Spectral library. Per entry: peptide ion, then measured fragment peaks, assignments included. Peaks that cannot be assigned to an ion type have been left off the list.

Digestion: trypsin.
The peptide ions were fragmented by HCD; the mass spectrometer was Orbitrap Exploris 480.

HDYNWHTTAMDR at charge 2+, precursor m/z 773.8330
110.07 | 100 (H immonium);
175.12 | 34 (y(1));
253.09 | 75 (b(2));
398.15 | 21 (b(3)-H2O);
416.16 | 14 (b(3));
509.24 | 7 (y(8)++);
530.20 | 24 (b(4));
593.27 | 28 (y(5));
647.79 | 21 (y(10)++);
688.29 | 24 (a(5));
694.32 | 43 (y(6));
696.30 | 9 (y(11)-H2O++);
705.30 | 24 (y(11)++);
716.28 | 25 (b(5));
764.83 | 25 (parent-H2O++);
765.32 | 46 (parent-NH3++);
831.38 | 75 (y(7));
853.34 | 12 (b(6));
1017.46 | 40 (y(8));
1131.51 | 39 (y(9));
1294.57 | 66 (y(10));
1372.54 | 11 (b(11));
1409.60 | 27 (y(11))
ID confidence: near certain, 99%

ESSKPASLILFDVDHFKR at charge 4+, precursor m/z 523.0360
102.06 | 6 (a(1));
110.07 | 5 (H immonium);
120.08 | 36 (F immonium);
175.12 | 15 (y(1));
189.09 | 4 (a(2));
199.18 | 17 (int. LI-CO);
227.18 | 10 (int. LI);
233.17 | 20 (int. LF-CO);
235.11 | 10 (int. FD-CO);
261.16 | 7 (int. LF);
263.10 | 8 (int. FD);
294.18 | 9 (y(4)++);
303.22 | 5 (y(2));
351.69 | 3 (y(5)++);
369.21 | 5 (int. PASL);
376.19 | 9 (int. LFD);
401.22 | 20 (y(6)++);
414.20 | 4 (b(4)-H2O);
458.74 | 40 (y(7)++);
532.27 | 100 (y(8)++);
579.81 | 7 (y(9)-H2O++);
582.29 | 7 (b(6)-H2O);
587.35 | 27 (y(4));
588.82 | 78 (y(9)++);
645.35 | 18 (y(10)++);
645.86 | 20 (y(10)++ isotope);
669.33 | 17 (b(7)-H2O);
685.35 | 4 (y(5)-NH3);
687.34 | 7 (b(7));
702.37 | 26 (y(5));
782.41 | 28 (b(8)-H2O);
800.42 | 16 (b(8));
801.44 | 20 (y(6));
829.46 | 4 (y(14)++);
895.50 | 7 (b(9)-H2O);
913.50 | 5 (b(9));
916.47 | 28 (y(7));
1063.54 | 14 (y(8));
1176.62 | 4 (y(9))
ID confidence: near certain, 99%

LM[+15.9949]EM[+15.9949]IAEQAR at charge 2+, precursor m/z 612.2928
175.12 | 53 (y(1));
246.16 | 37 (y(2));
261.13 | 38 (b(2));
555.74 | 43 (y(9)++);
574.30 | 41 (y(5));
687.38 | 72 (y(6));
834.43 | 43 (y(7));
899.46 | 100 (y(8)-CH4SO);
963.46 | 80 (y(8))
ID confidence: near certain, 99%